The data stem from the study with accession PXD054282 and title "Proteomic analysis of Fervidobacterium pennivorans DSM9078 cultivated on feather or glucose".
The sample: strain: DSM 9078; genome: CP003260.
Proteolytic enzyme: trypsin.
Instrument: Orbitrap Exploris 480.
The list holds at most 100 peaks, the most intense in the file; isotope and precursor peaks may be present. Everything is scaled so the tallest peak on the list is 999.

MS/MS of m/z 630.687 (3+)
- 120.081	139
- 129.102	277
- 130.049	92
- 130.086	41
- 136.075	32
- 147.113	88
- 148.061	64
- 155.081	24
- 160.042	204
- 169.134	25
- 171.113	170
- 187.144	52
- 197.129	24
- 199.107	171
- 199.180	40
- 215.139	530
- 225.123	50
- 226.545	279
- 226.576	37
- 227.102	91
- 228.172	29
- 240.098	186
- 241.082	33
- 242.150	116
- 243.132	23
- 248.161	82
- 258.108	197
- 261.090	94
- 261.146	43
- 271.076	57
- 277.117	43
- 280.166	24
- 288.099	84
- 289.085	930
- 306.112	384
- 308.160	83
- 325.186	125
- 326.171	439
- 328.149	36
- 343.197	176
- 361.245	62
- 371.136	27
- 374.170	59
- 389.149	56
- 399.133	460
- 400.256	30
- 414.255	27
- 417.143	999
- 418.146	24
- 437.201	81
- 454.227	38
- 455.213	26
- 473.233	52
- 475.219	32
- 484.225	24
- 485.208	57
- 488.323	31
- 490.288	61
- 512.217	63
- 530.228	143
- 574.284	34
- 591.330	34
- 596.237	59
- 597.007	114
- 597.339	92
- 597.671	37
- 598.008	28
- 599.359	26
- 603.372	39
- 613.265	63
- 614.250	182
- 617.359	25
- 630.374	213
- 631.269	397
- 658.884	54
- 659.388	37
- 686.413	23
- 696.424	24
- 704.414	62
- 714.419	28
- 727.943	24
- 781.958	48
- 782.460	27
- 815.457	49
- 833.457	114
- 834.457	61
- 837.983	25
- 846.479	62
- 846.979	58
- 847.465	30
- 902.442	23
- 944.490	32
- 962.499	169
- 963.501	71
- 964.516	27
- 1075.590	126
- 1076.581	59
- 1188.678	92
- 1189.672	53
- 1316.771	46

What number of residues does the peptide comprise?
Number of residues: 16.

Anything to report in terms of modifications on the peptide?
Modifications to report: none.

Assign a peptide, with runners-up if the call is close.
TPEFVKLLEETLELTK
Estimated probability: 99%

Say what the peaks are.
120.081 [imm F], 129.102 [y1-H2O], 130.086 [y1-NH3], 147.113 [y1], 171.113 [a2], 199.107 [b2], 248.161 [y2], 328.149 [b3], 361.245 [y3], 374.170 [int(PEF)], 473.233 [y8-NH3²⁺], 475.219 [b4], 488.323 [int(FVKL)], 490.288 [y4], 574.284 [b5], 597.007 [y15³⁺], 597.339 [y15³⁺ 13C], 597.671 [y15³⁺ 13C2], 598.008 [y15³⁺ 13C3], 603.372 [y5], 658.884 [y11²⁺], 659.388 [y11²⁺ 13C], 686.413 [y6-H2O], 704.414 [y6], 714.419 [int(PEFVKL)], 781.958 [y13²⁺], 782.460 [y13²⁺ 13C], 815.457 [b7], 833.457 [y7], 834.457 [y7 13C], 846.479 [y14²⁺], 846.979 [y14²⁺ 13C], 944.490 [y8-H2O], 962.499 [y8], 963.501 [y8 13C], 1075.590 [y9], 1188.678 [y10], 1189.672 [y10 13C], 1316.771 [y11]